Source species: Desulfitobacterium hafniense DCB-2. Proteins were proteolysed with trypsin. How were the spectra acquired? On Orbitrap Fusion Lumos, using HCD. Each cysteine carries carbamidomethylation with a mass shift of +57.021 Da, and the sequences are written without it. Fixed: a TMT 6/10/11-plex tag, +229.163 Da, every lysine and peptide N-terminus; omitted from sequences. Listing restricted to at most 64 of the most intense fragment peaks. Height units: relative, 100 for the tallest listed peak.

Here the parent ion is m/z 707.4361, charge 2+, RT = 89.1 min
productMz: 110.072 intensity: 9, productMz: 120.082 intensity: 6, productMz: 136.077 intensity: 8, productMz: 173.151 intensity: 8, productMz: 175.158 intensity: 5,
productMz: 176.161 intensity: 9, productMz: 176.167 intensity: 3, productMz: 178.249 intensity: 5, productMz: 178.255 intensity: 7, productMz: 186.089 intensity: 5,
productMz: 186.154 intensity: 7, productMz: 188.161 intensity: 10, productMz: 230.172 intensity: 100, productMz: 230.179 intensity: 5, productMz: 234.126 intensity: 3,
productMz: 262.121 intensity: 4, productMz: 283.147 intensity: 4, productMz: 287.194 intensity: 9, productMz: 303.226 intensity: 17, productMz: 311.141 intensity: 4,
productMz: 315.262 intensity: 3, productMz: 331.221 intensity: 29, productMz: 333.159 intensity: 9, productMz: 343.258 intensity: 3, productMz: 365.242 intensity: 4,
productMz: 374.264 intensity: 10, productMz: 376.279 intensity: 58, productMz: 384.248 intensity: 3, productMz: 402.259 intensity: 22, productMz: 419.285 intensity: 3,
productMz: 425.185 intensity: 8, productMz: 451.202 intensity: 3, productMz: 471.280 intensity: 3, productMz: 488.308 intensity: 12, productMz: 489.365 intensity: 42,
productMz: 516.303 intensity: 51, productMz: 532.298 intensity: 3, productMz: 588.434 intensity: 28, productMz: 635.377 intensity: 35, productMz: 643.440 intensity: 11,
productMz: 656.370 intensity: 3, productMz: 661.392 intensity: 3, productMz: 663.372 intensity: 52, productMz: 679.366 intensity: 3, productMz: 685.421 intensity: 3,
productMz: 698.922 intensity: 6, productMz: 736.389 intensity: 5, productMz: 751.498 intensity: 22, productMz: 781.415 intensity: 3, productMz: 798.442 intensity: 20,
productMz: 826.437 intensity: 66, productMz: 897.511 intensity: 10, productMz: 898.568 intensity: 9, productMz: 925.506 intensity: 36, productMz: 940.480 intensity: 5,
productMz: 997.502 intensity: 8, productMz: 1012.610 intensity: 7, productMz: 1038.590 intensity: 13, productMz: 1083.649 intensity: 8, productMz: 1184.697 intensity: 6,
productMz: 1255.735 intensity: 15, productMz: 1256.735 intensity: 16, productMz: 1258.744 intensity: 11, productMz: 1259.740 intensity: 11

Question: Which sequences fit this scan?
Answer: TANFYVIK
Confidence: confident

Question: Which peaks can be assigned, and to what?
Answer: {"imm. F": 120.082, "imm. Y": 136.077, "internal-AN": 186.089, "tag ion": 230.172, "internal-NF-28": 234.126, "internal-NF": 262.121, "internal-FY-28": 283.147, "a1": 303.226, "internal-FY": 311.141, "b1": 331.221, "internal-ANF": 333.159, "a2": 374.264, "y1": 376.279, "b2-18": 384.248, "b2": 402.259, "internal-NFY": 425.185, "a3": 488.308, "y2": 489.365, "b3": 516.303, "y3": 588.434, "a4": 635.377, "b4": 663.372, "p-17^2+": 698.922, "y4": 751.498, "a5": 798.442, "b5": 826.437, "a6": 897.511, "y5": 898.568, "b6": 925.506, "y6": 1012.610, "b7": 1038.590, "y7": 1083.649}

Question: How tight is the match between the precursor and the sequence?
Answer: A theoretical m/z of 707.4289 puts the error at +10.1 ppm.

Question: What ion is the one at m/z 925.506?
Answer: The m/z 925.506 peak is b6, meaning the first 6 residues (TANFYV), charge 1+.